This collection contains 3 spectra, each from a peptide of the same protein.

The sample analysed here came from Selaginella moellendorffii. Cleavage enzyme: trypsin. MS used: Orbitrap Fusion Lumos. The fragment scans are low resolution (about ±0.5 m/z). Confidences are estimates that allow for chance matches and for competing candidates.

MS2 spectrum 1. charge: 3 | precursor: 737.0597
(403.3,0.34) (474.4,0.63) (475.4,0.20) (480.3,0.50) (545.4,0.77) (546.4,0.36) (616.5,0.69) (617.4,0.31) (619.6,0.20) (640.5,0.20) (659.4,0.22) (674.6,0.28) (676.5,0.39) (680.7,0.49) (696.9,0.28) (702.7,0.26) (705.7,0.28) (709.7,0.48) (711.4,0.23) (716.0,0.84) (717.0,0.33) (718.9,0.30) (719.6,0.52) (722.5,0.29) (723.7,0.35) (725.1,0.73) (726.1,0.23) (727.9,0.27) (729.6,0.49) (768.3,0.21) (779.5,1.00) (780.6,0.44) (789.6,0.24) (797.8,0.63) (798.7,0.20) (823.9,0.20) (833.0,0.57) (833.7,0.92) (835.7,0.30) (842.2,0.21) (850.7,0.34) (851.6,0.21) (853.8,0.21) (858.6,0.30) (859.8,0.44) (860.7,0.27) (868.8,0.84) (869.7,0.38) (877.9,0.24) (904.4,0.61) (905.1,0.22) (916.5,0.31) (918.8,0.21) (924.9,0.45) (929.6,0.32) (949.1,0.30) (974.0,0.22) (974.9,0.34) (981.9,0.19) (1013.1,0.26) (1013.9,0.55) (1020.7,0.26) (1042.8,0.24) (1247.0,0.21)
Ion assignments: 480.3 = y4; 722.5 = y6; 779.5 = y7; 1020.7 = y10; 676.5 = y13++; 768.3 = y15++; 842.2 = y16++; 877.9 = y17++; 1013.1 = y20++; 858.6 = b9; 929.6 = b10; 680.7 = b14++; 716.0 = b15++; 780.6 = y7 M+1
Likeliest peptide: ALEAAAFALAIFGLAGELGM[+15.9949]EK, confident

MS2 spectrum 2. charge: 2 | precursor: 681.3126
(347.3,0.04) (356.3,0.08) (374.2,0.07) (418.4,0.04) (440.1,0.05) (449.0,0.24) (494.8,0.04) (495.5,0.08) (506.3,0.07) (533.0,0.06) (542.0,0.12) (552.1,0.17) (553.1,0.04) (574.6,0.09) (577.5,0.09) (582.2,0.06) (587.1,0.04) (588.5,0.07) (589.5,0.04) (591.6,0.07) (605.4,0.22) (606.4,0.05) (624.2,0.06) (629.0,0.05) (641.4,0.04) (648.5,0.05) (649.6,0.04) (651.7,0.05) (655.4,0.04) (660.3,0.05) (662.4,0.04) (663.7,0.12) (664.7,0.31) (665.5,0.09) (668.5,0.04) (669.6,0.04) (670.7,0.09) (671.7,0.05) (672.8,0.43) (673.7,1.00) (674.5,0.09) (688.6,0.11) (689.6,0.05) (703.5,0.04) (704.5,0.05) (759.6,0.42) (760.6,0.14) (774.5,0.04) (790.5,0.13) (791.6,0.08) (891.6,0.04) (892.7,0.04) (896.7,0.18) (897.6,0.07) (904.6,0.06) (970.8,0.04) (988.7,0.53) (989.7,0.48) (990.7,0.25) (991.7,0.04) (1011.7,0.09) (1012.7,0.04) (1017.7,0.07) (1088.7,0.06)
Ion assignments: 418.4 = y4; 588.5 = y6; 790.5 = y8; 988.7 = y10; 552.1 = y11++; 374.2 = b4; 641.4 = b7-H2O; 672.8 = parent-H2O++; 589.5 = y6 M+1; 791.6 = y8 M+1
Likeliest peptide: DGSNPTSDGLEAAK, confident

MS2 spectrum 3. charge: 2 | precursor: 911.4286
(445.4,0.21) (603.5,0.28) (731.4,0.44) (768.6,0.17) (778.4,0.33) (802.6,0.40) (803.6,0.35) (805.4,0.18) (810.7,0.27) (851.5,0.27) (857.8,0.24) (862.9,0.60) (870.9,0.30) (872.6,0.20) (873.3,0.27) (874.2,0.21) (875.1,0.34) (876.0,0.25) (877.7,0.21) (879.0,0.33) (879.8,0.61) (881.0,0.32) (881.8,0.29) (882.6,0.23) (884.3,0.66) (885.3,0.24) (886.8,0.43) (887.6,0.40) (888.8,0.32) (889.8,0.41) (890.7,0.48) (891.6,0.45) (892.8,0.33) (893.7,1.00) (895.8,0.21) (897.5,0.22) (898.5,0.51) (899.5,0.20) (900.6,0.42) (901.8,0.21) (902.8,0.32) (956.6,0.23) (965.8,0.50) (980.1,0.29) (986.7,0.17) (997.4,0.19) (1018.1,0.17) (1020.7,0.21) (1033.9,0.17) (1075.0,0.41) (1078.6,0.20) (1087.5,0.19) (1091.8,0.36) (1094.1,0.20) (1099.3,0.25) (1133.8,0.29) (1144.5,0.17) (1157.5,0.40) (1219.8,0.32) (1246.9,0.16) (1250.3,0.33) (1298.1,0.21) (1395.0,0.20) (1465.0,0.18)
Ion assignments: 445.4 = y4; 603.5 = y6; 731.4 = y8; 802.6 = y9; 986.7 = y11; 1133.8 = y12; 1246.9 = y13; 1020.7 = b9; 1091.8 = b10; 1219.8 = b12; 1465.0 = b15; 902.8 = parent-H2O++
Likeliest peptide: GNQM[+15.9949]EIM[+15.9949]ALAGASASPNK, confident

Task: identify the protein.
hydroxyethylthiazole kinase (SELMODRAFT_119740, D8RM94).

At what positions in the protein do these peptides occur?
GNQMEIMALAGASASPNK (133-150), DGSNPTSDGLEAAK (151-164), ALEAAAFALAIFGLAGELGMEK (225-246).

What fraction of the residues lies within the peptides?
Of 280 residues, they cover 54 (19%).